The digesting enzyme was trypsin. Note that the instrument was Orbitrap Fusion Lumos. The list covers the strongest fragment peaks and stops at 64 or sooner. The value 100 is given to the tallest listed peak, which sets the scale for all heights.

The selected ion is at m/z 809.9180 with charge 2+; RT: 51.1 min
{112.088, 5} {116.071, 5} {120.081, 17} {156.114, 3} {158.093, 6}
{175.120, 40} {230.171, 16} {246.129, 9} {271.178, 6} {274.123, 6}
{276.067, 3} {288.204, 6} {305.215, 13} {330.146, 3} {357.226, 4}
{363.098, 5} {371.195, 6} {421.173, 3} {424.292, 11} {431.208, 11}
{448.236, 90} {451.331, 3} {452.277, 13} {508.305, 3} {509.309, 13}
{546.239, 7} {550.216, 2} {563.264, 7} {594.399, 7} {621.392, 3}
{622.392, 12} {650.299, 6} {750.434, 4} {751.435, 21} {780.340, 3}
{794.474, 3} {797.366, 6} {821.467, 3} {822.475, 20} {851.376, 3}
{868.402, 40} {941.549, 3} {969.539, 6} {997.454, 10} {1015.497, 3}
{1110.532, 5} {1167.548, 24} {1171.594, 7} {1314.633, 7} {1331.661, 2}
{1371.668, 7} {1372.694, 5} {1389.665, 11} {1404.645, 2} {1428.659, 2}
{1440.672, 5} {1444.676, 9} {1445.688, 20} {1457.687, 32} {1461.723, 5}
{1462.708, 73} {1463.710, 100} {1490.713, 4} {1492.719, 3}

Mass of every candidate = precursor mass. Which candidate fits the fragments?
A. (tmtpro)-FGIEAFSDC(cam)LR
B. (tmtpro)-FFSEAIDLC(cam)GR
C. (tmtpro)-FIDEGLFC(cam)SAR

A, that is, (tmtpro)-FGIEAFSDC(cam)LR.

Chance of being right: 0.99
Identified fragments:
mz,ion
112.088,R-NH3 immonium
120.081,F immonium
158.093,y1-NH3
175.120,y1
246.129,int. C(cam)L-CO
271.178,y2-NH3
274.123,int. C(cam)L
276.067,int. DC(cam)
288.204,y2
305.215,intact tag
363.098,int. SDC(cam)
371.195,int. GIEA
421.173,int. AFSD
424.292,a1
431.208,y3-NH3
448.236,y3
509.309,b2
546.239,y4-NH3
563.264,y4
594.399,a3
622.392,b3
650.299,y5
751.435,b4
780.340,y6-NH3
794.474,a5
797.366,y6
822.475,b5
851.376,y7-NH3
868.402,y7
941.549,a6
969.539,b6
997.454,y8
1110.532,y9
1167.548,y10
1171.594,b8